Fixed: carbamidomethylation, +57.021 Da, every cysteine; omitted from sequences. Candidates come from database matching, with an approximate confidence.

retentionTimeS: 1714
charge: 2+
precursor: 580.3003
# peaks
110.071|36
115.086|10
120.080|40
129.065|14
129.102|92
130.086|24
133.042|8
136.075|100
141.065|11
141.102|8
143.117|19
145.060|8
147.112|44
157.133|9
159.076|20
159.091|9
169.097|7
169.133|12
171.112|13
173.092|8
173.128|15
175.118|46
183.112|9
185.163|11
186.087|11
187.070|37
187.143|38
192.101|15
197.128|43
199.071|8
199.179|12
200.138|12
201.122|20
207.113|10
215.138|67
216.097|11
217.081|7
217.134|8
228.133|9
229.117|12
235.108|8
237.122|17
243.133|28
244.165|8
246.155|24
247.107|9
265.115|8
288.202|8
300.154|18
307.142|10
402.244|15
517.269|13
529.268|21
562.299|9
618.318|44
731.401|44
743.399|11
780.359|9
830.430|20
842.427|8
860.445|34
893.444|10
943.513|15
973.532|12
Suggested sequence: GELEITDLNR (prob. 75%); or GELEITDINR (prob. 25%)
Observed mass: 1158.586 Da
Fragment matches (top candidate):
a2: 159.076
y1: 175.118
b2: 187.070
b3: 300.154
y3: 402.244
y4: 517.269
y5: 618.318
y6: 731.401
y7-H2O: 842.427
y7: 860.445
y8: 973.532

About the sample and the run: Recorded for this sample: organism: human gut metagenome; material: feces (ex vivo cultured gut microbiota). Cleaved with trypsin. Acquisition details: instrument Orbitrap Exploris 480, fragmentation HCD.